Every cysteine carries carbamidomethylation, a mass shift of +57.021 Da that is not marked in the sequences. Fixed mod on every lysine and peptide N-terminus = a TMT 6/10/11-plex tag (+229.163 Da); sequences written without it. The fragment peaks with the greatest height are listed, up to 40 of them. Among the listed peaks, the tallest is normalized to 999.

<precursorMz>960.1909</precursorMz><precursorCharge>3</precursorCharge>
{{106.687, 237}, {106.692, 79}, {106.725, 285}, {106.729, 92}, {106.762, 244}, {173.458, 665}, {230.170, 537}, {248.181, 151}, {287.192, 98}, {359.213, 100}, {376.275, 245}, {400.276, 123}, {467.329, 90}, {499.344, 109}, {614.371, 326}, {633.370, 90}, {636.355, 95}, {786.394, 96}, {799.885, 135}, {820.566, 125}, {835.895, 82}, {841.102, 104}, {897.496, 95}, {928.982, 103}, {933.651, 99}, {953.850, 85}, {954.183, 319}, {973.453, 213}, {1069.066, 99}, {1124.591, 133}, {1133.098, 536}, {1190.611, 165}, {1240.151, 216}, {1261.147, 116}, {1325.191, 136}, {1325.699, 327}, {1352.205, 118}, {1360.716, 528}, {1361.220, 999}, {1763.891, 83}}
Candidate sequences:
* GIVDQSQQAYQEAFEISKK, carrying a sodium ion in place of a proton (+21.982 Da) at an undetermined site 90%
Taxon: Homo sapiens
Ions assigned:
{{106.687, 237} = n/a, {106.692, 79} = n/a, {106.725, 285} = n/a, {106.729, 92} = n/a, {106.762, 244} = n/a, {173.458, 665} = n/a, {230.170, 537} = tag ion, {248.181, 151} = n/a, {287.192, 98} = b1, {359.213, 100} = n/a, {376.275, 245} = y1, {400.276, 123} = b2, {467.329, 90} = y4++, {499.344, 109} = b3, {614.371, 326} = b4, {633.370, 90} = n/a, {636.355, 95} = n/a, {786.394, 96} = n/a, {799.885, 135} = n/a, {820.566, 125} = y3, {835.895, 82} = n/a, {841.102, 104} = n/a, {897.496, 95} = y11++, {928.982, 103} = n/a, {933.651, 99} = y4, {953.850, 85} = n/a, {954.183, 319} = prec-H2O+++, {973.453, 213} = n/a, {1069.066, 99} = y14++, {1124.591, 133} = y15-NH3++, {1133.098, 536} = y15++, {1190.611, 165} = y16++, {1240.151, 216} = y17++, {1261.147, 116} = n/a, {1325.191, 136} = n/a, {1325.699, 327} = n/a, {1352.205, 118} = n/a, {1360.716, 528} = n/a, {1361.220, 999} = n/a, {1763.891, 83} = n/a}

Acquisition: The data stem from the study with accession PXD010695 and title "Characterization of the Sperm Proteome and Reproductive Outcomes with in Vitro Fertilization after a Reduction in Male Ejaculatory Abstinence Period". Species sampled: Homo sapiens. Proteolysis: trypsin. The peptide ions were fragmented by HCD; the mass spectrometer was Orbitrap Fusion.